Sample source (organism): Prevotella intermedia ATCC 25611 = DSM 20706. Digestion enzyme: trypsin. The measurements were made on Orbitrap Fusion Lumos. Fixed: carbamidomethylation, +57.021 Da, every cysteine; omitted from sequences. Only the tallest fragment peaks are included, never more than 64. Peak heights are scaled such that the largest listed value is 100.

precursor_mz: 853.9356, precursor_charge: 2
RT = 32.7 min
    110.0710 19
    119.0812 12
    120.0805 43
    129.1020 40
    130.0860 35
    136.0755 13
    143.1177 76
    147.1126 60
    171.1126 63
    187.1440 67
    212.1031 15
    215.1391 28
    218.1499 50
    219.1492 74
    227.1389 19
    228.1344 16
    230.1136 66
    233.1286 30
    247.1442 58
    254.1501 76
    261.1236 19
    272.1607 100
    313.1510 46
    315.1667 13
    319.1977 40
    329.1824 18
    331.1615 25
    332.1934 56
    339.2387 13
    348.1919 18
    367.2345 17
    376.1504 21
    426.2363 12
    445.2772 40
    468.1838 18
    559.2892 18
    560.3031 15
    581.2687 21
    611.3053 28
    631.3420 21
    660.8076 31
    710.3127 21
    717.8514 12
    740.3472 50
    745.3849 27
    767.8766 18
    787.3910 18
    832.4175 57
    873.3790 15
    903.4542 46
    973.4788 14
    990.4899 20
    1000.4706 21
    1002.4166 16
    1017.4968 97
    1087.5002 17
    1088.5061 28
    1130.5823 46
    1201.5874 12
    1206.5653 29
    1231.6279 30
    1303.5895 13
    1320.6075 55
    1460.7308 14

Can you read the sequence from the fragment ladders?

The uncharged mass of the precursor at m/z 853.9356 (2+) is 1705.857 Da.

y series, C-terminal end first, starting from the mass of water plus a proton (19.018):
y1 147.1126: +128.0948 = K
y2 218.1499: +71.0373 = A
y3 332.1934: +114.0435 = N
y4 445.2772: +113.0838 = L/I
y5 560.3031: +115.0259 = D
y6 631.3420: +71.0389 = A
y7 745.3849: +114.0429 = N
y8 832.4175: +87.0326 = S
y9 903.4542: +71.0367 = A
y10 1017.4968: +114.0426 = N
y11 1130.5823: +113.0855 = L/I
y12 1231.6279: +101.0456 = T
y14 1460.7308: +229.1029 = a gap, perhaps Q + T
Last y ion to MH+: 246.13 = a gap, perhaps F + V

b series | from N-terminus | start H+ (1.007):
b2 247.1442: +246.1369 = a gap, perhaps F + V
b3 348.1919: +101.0477 = T

Across the two ladders, b 348.1919 to the complement of y 1231.6279: 128.05 = Q

From these steps alone: {246.1369}TQTLNASNADLNAK. L is written for L/I.

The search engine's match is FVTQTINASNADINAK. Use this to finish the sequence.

The gap of 246.1369 is FV, calculated 246.137.
The peptide's calculated mass is 1705.864 Da.

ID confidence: 0.99
Peak labels: 120.0805 immonium F, 129.1020 y1-H2O, 130.0860 y1-NH3, 147.1126 y1, 187.1440 internal TI-CO, 212.1031 internal TQ-H2O, 215.1391 internal TI, 218.1499 y2, 219.1492 a2, 228.1344 internal IN, 230.1136 internal TQ, 247.1442 b2, 313.1510 internal TQT-H2O, 315.1667 y3-NH3, 329.1824 internal VTQ, 331.1615 internal TQT, 332.1934 y3, 348.1919 b3, 445.2772 y4, 559.2892 b5-H2O, 560.3031 y5, 631.3420 y6, 745.3849 y7, 832.4175 y8, 903.4542 y9, 1000.4706 y10-NH3, 1017.4968 y10, 1130.5823 y11, 1231.6279 y12, 1460.7308 y14